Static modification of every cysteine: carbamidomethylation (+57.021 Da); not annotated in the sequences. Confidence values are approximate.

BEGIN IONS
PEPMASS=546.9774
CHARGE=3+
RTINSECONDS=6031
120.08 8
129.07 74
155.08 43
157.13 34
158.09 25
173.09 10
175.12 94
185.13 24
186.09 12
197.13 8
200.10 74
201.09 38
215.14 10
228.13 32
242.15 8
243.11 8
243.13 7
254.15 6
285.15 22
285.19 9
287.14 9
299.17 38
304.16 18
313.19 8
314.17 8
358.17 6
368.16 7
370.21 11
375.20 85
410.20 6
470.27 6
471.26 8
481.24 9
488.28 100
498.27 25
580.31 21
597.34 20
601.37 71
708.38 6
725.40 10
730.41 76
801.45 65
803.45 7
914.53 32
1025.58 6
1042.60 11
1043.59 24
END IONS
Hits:
1. GAALNAVQIAEILAER	high, 99%
Molecular formula: C71H123N21O23
Calculated monoisotopic mass: 1637.9101 Da
Intensity explained: 88%
Bonds covered: 13 of 15
Residues whose order the peaks leave open: G1-A2, N5-A6
Assigned peaks:
129.07	b2
157.13	int(AL-CO)
158.09	y1-NH3
173.09	int(AE-CO)
175.12	y1
185.13	int(AL)
186.09	int(NA)
200.10	b3
201.09	int(AE)
215.14	int(EI-CO)
228.13	int(LN)
242.15	int(QI)
243.13	int(EI)
285.15	int(NAV)
287.14	y2-NH3
299.17	int(ALN)
304.16	y2
313.19	b4
314.17	int(IAE)
370.21	int(AALN)
375.20	y3
470.27	y4-H2O
471.26	y4-NH3
481.24	b6-NH3
488.28	y4
498.27	b6
580.31	b7-NH3
597.34	b7
601.37	y5
725.40	b8
730.41	y6
801.45	y7
914.53	y8
1042.60	y9

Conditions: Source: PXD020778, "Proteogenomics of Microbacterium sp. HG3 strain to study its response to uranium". Sample origin: Microbacterium sp. Recorded for this sample: strain: HG3. For digestion, trypsin was used. Spectrometer: Q Exactive HF.